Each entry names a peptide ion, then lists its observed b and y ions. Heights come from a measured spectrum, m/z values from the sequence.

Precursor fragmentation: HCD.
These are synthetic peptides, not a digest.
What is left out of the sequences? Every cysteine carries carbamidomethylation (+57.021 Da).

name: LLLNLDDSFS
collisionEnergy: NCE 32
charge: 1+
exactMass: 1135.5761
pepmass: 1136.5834
mzs: [227.175, 253.118, 340.150, 340.259, 454.302, 455.177, 567.386, 570.204, 682.413, 683.288, 797.440, 884.472, 910.415]
intensities: [100, 7, 1, 27, 55, 1, 20, 3, 7, 3, 2, 3, 1]
assignment: ["b2", "y2", "y3", "b3", "b4", "y4", "b5", "y5", "b6", "y6", "b7", "b8", "y8"]

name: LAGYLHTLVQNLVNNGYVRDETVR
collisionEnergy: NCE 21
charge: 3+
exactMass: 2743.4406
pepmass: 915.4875
mzs: [375.235, 405.213, 504.278, 518.297, 655.356, 661.826, 756.404, 767.902, 824.924, 854.462, 869.488, 888.953, 938.487, 968.556, 995.029, 1045.553, 1096.615, 1114.083, 1121.092, 1170.625, 1236.138]
intensities: [5, 21, 12, 14, 30, 7, 10, 7, 12, 62, 11, 26, 46, 9, 44, 69, 6, 100, 9, 19, 36]
assignment: ["y3", "b4", "y4", "b5", "b6", "y11 2+", "b7", "y13 2+", "y14 2+", "b16 2+", "b8", "y15 2+", "y16 2+", "b9", "y17 2+", "y18 2+", "b10", "y19 2+", "b20 2+", "y20 2+", "b22 2+"]

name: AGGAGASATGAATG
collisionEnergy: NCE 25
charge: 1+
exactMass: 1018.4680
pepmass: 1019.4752
mzs: [248.124, 257.124, 314.146, 376.183, 385.183, 472.215, 477.230, 543.252, 548.267, 635.299, 644.300, 701.321, 706.337, 763.358, 772.358, 834.395, 843.396, 891.417, 944.443, 948.438]
intensities: [1, 1, 4, 1, 10, 13, 18, 29, 18, 22, 43, 23, 4, 13, 85, 4, 100, 12, 67, 2]
assignment: ["y3", "b4", "b5", "y5", "b6", "b7", "y6", "b8", "y7", "y8", "b9", "b10", "y9", "y10", "b11", "y11", "b12", "y12", "b13", "y13"]

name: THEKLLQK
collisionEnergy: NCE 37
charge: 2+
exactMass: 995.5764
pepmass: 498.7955
mzs: [147.113, 239.114, 275.171, 368.156, 388.255, 448.272, 501.340, 609.336, 629.434, 758.477]
intensities: [38, 100, 12, 31, 12, 61, 8, 10, 13, 55]
assignment: ["y1", "b2", "y2", "b3", "y3", "y7 2+", "y4", "b5", "y5", "y6"]

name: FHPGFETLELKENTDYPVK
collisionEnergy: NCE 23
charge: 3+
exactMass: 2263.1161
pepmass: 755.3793
mzs: [147.113, 285.135, 343.234, 506.297, 603.822, 650.340, 714.862, 816.367, 836.415, 879.920, 961.452, 965.457, 990.502, 1058.494, 1059.513, 1093.552, 1171.578]
intensities: [4, 72, 4, 10, 2, 1, 2, 1, 3, 7, 2, 4, 100, 2, 3, 2, 2]
assignment: ["y1", "b2", "y3", "y4", "y10 2+", "b11 2+", "b12 2+", "b7", "y7", "b15 2+", "b16 2+", "y8", "y17 2+", "b9", "b18 2+", "y9", "b10"]

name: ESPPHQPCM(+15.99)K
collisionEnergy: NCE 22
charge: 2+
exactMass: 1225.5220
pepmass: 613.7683
mzs: [217.082, 408.678, 411.187, 457.205, 505.731, 548.246, 549.247, 551.232, 676.305, 679.290, 816.349, 913.402, 1010.455, 1080.424]
intensities: [2, 1, 1, 1, 100, 2, 13, 12, 7, 4, 2, 4, 3, 1]
assignment: ["b2", "y6 2+", "b4", "y7 2+", "y8 2+", "b5", "y9 2+", "y4", "b6", "y5", "y6", "y7", "y8", "b9"]

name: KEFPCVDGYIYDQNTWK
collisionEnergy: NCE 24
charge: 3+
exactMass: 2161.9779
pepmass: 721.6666
mzs: [147.113, 258.145, 333.192, 338.674, 405.213, 434.240, 467.210, 477.719, 502.266, 534.261, 548.283, 548.742, 605.284, 662.297, 676.341, 761.365, 791.368, 808.359, 876.392, 879.893, 915.904, 933.413, 953.427, 954.432, 1067.516, 1096.477, 1209.561, 1230.579, 1287.600, 1402.627]
intensities: [11, 3, 8, 1, 17, 4, 5, 22, 1, 13, 6, 17, 9, 5, 15, 7, 40, 1, 6, 3, 2, 21, 3, 100, 20, 58, 18, 2, 2, 3]
assignment: ["y1", "b2", "y2", "y5 2+", "b3", "y3", "b8 2+", "y7 2+", "b4", "y8 2+", "y4", "b9 2+", "b10 2+", "b5", "y5", "b6", "y6", "b13 2+", "b7", "y14 2+", "b15 2+", "b8", "y15 2+", "y7", "y8", "b9", "b10", "y9", "y10", "y11"]

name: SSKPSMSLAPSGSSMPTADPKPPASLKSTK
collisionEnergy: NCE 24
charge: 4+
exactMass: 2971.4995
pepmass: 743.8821
mzs: [175.071, 303.166, 353.165, 409.707, 445.226, 464.777, 513.291, 537.268, 577.351, 618.292, 652.811, 682.327, 695.361, 705.324, 718.331, 719.040, 769.433, 818.408, 834.953, 878.469, 889.445, 921.985, 928.546, 950.496, 994.012, 1042.538, 1078.057, 1153.694]
intensities: [1, 3, 2, 9, 12, 8, 4, 2, 21, 1, 2, 3, 100, 11, 2, 9, 23, 18, 3, 5, 46, 4, 6, 15, 9, 42, 3, 8]
assignment: ["b2", "b3", "b7 2+", "b8 2+", "b9 2+", "y9 2+", "y15 3+", "b11 2+", "y11 2+", "b6", "b14 2+", "b21 3+", "y21 3+", "b7", "b15 2+", "y22 3+", "y15 2+", "b8", "y16 2+", "y17 2+", "b9", "y18 2+", "y9", "y19 2+", "y20 2+", "y21 2+", "y22 2+", "y11"]

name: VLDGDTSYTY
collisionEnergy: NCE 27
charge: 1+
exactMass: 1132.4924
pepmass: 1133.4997
mzs: [213.160, 283.129, 328.187, 385.208, 446.192, 500.235, 601.283, 634.272, 688.315, 806.320, 851.378, 921.347, 952.426, 1034.431]
intensities: [53, 49, 32, 16, 23, 92, 100, 35, 84, 12, 67, 10, 53, 11]
assignment: ["b2", "y2", "b3", "b4", "y3", "b5", "b6", "y5", "b7", "y7", "b8", "y8", "b9", "y9"]

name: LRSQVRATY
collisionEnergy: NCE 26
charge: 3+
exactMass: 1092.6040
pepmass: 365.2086
mzs: [135.600, 179.116, 182.081, 243.145, 270.192, 283.129, 292.679, 354.166, 357.224, 370.730, 406.248, 456.772, 485.283, 490.767, 510.267, 584.352, 609.336, 824.426]
intensities: [1, 1, 23, 1, 2, 2, 1, 1, 1, 12, 12, 100, 9, 7, 10, 1, 4, 1]
assignment: ["b2 2+", "b3 2+", "y1", "b4 2+", "b2", "y2", "b5 2+", "y3", "b3", "b6 2+", "b7 2+", "b8 2+", "b4", "y8 2+", "y4", "b5", "y5", "y7"]

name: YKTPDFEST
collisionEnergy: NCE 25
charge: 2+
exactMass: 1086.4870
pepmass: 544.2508
mzs: [120.066, 207.098, 292.166, 336.140, 376.684, 393.213, 441.206, 462.719, 483.209, 484.722, 490.266, 598.235, 605.293, 695.288, 752.361, 796.336, 881.404, 924.431, 968.436]
intensities: [65, 100, 88, 8, 2, 34, 19, 2, 6, 35, 2, 2, 12, 33, 13, 65, 78, 19, 47]
assignment: ["y1", "y2", "b2", "y3", "b6 2+", "b3", "b7 2+", "y8 2+", "y4", "b8 2+", "b4", "y5", "b5", "y6", "b6", "y7", "b7", "y8", "b8"]

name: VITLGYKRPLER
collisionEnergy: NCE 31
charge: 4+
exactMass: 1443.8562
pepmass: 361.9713
mzs: [175.119, 209.126, 213.160, 257.653, 304.162, 314.207, 321.191, 335.703, 340.198, 377.893, 399.751, 411.575, 417.246, 449.270, 481.283, 509.793, 514.298, 566.335, 616.859, 670.399, 798.494, 1018.579]
intensities: [15, 1, 2, 1, 1, 1, 1, 2, 3, 6, 6, 4, 1, 1, 7, 100, 10, 53, 52, 1, 1, 1]
assignment: ["y1", "y3 2+", "b2", "y4 2+", "y2", "b3", "y7 3+", "y5 2+", "y8 3+", "y9 3+", "y6 2+", "y10 3+", "y3", "y11 3+", "y7 2+", "y8 2+", "y4", "y9 2+", "y10 2+", "y5", "y6", "y8"]

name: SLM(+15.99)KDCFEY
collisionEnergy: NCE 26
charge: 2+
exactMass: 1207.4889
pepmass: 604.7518
mzs: [182.081, 201.123, 311.124, 348.159, 376.159, 449.694, 458.192, 476.254, 504.694, 514.215, 561.236, 591.281, 751.311, 861.345, 898.380, 1008.380, 1027.422]
intensities: [100, 42, 11, 8, 8, 11, 3, 3, 4, 44, 8, 7, 29, 26, 55, 77, 64]
assignment: ["y1", "b2", "y2", "b3", "b6 2+", "b7 2+", "y3", "b4", "y7 2+", "b8 2+", "y8 2+", "b5", "b6", "y6", "b7", "y7", "b8"]

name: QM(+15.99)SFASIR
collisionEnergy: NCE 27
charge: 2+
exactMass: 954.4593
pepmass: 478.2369
mzs: [175.119, 276.101, 288.203, 297.174, 340.690, 363.133, 375.235, 414.208, 446.272, 593.341, 680.373, 827.408]
intensities: [16, 8, 9, 2, 1, 1, 48, 3, 80, 33, 100, 4]
assignment: ["y1", "b2", "y2", "y5 2+", "y6 2+", "b3", "y3", "y7 2+", "y4", "y5", "y6", "y7"]